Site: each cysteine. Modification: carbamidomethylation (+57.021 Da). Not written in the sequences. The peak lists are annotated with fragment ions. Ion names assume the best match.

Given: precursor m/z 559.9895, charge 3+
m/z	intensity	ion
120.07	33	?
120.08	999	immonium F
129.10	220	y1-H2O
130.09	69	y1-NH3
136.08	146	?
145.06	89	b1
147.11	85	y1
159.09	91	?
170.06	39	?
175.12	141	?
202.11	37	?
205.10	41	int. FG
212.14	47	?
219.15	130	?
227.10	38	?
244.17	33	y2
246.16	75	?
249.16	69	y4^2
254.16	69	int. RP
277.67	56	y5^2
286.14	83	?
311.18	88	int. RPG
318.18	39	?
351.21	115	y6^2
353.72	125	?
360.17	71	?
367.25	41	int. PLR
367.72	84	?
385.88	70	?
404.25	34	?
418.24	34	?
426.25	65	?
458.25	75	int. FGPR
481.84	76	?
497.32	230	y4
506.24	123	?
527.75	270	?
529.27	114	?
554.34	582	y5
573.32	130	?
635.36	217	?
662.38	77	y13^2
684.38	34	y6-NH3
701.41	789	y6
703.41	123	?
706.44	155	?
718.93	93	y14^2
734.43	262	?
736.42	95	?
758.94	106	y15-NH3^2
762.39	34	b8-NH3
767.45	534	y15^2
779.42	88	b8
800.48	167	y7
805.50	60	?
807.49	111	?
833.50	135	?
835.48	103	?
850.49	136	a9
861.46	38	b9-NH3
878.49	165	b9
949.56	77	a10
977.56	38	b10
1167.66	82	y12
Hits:
1. [Carbamyl]-TPLRPGGGVVFGPRPK, 90%
Modifications: carbamylation on the N-terminus | Intensity explained: 61% | Backbone bonds with an ion: 11 of 15 | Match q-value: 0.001 | Measured neutral mass: 1676.947 Da | Residues whose order the peaks leave open: P5-G8, P13-R14

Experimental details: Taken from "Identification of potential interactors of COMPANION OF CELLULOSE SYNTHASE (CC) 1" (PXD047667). Sampled organism(s): Arabidopsis thaliana. Conditions of this sample: material: seedlings; time: 10 days growth; medium: liquid half-strength Murashige and Skoog with 1% sucrose; extract: microsomal fraction, anti-GFP immunoprecipitation. Protease for the digest: trypsin. Acquired on Q Exactive HF with HCD.